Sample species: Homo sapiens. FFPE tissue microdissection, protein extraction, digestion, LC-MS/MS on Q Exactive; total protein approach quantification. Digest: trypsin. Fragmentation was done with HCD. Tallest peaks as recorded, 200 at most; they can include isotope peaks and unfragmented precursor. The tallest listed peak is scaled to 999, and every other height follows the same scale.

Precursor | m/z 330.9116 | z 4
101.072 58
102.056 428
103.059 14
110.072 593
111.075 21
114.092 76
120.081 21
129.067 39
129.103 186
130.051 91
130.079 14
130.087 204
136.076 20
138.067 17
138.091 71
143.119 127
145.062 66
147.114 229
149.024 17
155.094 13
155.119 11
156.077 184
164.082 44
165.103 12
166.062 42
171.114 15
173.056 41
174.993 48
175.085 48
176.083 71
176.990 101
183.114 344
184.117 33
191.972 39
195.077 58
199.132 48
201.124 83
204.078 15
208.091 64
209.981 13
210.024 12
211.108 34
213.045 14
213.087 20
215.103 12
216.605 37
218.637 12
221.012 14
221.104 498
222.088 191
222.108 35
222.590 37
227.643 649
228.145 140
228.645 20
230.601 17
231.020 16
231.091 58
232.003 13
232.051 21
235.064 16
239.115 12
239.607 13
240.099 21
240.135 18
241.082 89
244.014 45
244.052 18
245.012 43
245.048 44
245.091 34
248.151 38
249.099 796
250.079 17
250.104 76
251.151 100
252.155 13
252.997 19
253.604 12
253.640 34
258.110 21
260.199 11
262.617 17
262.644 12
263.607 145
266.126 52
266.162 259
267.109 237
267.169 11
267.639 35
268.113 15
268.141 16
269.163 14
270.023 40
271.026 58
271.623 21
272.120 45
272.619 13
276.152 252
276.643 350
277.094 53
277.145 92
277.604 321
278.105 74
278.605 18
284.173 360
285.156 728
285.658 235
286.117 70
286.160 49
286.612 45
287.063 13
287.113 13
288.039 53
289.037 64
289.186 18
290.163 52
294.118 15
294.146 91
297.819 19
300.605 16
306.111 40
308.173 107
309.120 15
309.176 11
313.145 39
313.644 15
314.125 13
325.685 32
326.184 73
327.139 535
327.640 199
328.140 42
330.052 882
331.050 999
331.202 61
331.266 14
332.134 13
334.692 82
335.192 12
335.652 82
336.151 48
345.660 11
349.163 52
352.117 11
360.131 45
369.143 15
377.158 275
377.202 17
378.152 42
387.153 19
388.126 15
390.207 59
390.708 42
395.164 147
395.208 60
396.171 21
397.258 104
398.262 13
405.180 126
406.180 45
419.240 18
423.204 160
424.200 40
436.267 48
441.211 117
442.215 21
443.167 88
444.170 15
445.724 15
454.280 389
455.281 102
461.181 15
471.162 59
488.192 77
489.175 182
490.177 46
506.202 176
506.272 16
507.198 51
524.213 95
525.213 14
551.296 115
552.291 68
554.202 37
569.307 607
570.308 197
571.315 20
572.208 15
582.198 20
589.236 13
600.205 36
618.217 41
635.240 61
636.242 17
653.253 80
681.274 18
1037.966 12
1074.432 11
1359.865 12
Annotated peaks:
ion	m/z
y1 +K	147.114
y2 +H	284.173
y3 +L	397.258
y3++	199.132
y4 +G	454.280
y4++	227.643
y5 +D	569.307
y5++	285.156
y6++ +V	334.692
b2 +EH	267.109
b4 +QE	524.213
b5 +E	653.253
y1-H2O	129.103
y1-NH3	130.087
y2-H2O	266.162
y4-H2O	436.267
y5-H2O	551.296
y5-H2O++	276.152
y5-NH3++	276.643
y6-H2O++	325.685
y7-H2O++	390.207
b2-H2O	249.099
b3-H2O	377.158
b4-H2O	506.202
b4-H2O++	253.604
b5-H2O	635.240
a1	102.056
a2	239.115
int GL-CO	143.119
int DG-CO	145.062
int GL	171.114
int DG	173.056
int VD	215.103
int QE-H2O	240.099
int LH	251.151
int QE	258.110
int HQ	266.126
int GLH	308.173
int QEE-H2O	369.143
int QEE	387.153
int DGLH	423.204
immonium Q	101.072
immonium H	110.072
a1 13C	103.059
immonium H 13C	111.075
y4++ 13C	228.145
y4++ 13C2	228.645
b2-H2O 13C	250.104
int LH 13C	252.155
b2 13C	268.113
y5-NH3++ 13C	277.145
y5++ 13C	285.658
y5++ 13C2	286.160
int GLH 13C	309.176
y6++ 13C	335.192
y7-H2O++ 13C	390.708
y3 13C	398.262
y4 13C	455.281
b4 13C	525.213
y5 13C	570.308
y5 13C2	571.315
b5-H2O 13C	636.242
Best hit: EHQEEVDGLHK [99%]
Precursor error: +5.1 ppm
Matched intensity: 51%
Protein: Keratin, type I cytoskeletal 20 (KRT20, P35900)
Precursor neutral mass: 1319.617 Da